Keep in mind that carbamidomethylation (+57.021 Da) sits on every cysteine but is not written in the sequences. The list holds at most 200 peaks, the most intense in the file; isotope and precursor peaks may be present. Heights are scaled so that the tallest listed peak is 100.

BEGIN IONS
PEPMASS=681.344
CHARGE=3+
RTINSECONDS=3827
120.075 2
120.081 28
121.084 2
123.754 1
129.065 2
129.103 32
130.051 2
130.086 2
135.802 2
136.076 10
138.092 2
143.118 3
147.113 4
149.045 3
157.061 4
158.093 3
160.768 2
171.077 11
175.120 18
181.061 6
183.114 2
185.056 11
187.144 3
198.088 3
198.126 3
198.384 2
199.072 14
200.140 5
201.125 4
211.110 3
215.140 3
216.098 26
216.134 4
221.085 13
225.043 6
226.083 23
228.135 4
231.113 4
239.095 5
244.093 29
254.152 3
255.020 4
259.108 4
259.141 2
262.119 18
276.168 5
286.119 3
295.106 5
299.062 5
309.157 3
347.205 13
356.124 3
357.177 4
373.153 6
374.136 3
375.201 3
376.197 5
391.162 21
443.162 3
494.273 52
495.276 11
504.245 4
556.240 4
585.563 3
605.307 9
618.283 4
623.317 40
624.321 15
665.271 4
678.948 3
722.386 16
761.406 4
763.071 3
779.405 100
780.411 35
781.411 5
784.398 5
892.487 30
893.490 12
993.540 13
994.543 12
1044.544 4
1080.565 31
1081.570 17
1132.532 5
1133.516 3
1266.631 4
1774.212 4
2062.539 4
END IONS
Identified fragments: 175.120: y1, 276.168: y2, 347.205: y3, 494.273: y4, 623.317: y5, 722.386: y6, 779.405: y7, 892.487: y8, 993.540: y9, 1080.565: y10, 244.093: b2, 391.162: b3, 158.093: y1-NH3, 259.141: y2-NH3, 605.307: y5-H2O, 226.083: b2-H2O, 373.153: b3-H2O, 374.136: b3-NH3, 1132.532: b10-H2O, 1133.516: b10-NH3, 216.098: a2, 187.144: internal TI-CO, 198.126: internal SK-H2O, 200.140: internal NL-CO, 215.140: internal TI, 216.134: internal SK, 228.135: internal NL, 262.119: internal FN, 357.177: internal NLE, 375.201: internal FNL, 504.245: internal EFNL, 120.081: Imm-F, 121.084: Imm-F isotope, 495.276: y4 isotope, 624.321: y5 isotope, 780.411: y7 isotope, 781.411: y7 2nd isotope, 893.490: y8 isotope, 994.543: y9 isotope, 1081.570: y10 isotope
Top candidate: NEFNLESKSTIGVEFATR (0.98)
PTMs: none
Elemental formula: C89H140N24O31
Theoretical neutral mass: 2041.0116 Da
Bonds covered: 12 of 17
Order not fixed by the main ion series: N1-E2, N4-K8

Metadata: This one is from Homo sapiens. The digestion used trypsin. How were the ions fragmented? By HCD.